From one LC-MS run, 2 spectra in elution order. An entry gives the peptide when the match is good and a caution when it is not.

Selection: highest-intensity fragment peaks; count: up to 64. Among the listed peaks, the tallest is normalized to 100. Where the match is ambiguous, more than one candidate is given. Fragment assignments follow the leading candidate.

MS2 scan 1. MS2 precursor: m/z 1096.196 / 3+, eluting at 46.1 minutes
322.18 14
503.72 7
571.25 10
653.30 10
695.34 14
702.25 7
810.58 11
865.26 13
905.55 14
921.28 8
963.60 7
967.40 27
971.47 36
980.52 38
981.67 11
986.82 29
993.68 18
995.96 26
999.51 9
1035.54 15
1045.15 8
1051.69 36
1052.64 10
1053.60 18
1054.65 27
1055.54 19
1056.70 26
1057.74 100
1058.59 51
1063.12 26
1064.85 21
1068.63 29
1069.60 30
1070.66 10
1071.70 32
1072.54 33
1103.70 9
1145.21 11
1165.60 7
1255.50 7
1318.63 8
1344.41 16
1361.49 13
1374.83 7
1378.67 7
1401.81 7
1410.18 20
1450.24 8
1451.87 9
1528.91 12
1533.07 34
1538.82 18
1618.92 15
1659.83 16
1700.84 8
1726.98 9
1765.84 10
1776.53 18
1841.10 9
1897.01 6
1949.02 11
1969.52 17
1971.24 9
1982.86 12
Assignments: -
ID: no peptide assigned
Measured neutral mass: 3285.566 Da

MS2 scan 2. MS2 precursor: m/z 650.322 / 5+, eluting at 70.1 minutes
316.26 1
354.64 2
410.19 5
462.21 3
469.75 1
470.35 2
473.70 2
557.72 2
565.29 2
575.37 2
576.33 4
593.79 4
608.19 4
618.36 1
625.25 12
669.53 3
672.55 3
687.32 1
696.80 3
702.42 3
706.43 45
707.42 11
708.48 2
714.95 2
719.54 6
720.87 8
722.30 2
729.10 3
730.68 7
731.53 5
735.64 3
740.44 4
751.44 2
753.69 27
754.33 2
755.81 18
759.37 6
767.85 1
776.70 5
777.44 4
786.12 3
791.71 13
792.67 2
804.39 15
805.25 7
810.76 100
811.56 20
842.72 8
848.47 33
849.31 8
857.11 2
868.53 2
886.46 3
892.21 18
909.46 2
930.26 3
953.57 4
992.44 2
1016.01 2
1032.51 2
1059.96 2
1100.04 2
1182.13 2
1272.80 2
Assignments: 992.44 -> y_19++, 462.21 -> b_5, 706.43 -> b_13++, 810.76 -> y_7 or b_8
ID: SGMVSAYNLNRAFTWLGGSGGLPTNETTFAK
Est. probability: 40%
Not ruled out: VLVDHFGYTKDDKHEQDMVNGIMLSVEK (confidence 30%); something unlisted (confidence 30%)
Measured neutral mass: 3246.574 Da

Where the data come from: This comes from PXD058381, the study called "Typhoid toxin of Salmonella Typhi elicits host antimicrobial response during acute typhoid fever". This one is from Homo sapiens. Recorded for this sample: material: blood plasma, immunodepleted of 14 abundant proteins. Proteins were proteolysed with trypsin. The peptide ions were fragmented by CID; the mass spectrometer was LTQ Orbitrap Elite. Fragments were measured at unit resolution, so match them within 0.5 m/z.